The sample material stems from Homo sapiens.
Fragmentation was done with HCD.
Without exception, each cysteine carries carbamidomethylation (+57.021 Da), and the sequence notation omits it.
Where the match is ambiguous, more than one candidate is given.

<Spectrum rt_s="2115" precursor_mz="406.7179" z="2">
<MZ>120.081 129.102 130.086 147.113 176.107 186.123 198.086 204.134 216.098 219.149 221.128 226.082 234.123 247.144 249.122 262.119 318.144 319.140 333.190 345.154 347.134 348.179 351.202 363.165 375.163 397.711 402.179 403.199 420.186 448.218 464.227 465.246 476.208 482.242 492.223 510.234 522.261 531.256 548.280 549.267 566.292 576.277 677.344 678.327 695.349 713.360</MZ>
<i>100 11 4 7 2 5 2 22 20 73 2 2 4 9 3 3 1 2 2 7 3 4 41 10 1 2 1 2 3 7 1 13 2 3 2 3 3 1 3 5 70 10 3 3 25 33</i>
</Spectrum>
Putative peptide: VFTNFGK [near certain]
Chemical formula: C39H57N9O10
Theoretical neutral mass: 811.4228 Da
Share of listed intensity explained: 93%
Bond coverage: 6 of 6
From protein: F-box only protein 17 (FBXO17, Q96EF6)
Location: 235-241
Protein's organism: Homo sapiens
Peak labels:
120.081: imm. F
129.102: y1-H2O
130.086: y1-NH3
147.113: y1
186.123: y2-H2O
198.086: internal TN-H2O
204.134: y2
216.098: internal TN
219.149: a2
221.128: internal FT-CO
234.123: internal NF-CO
247.144: b2
249.122: internal FT
262.119: internal NF
319.140: internal NFG
333.190: y3-H2O
345.154: internal FTN-H2O
348.179: y6-H2O++
351.202: y3
363.165: internal FTN
397.711: parent-H2O++
420.186: internal TNFG
448.218: y4-NH3
465.246: y4
510.234: internal FTNF
548.280: y5-H2O
549.267: y5-NH3
566.292: y5
695.349: y6-H2O
713.360: y6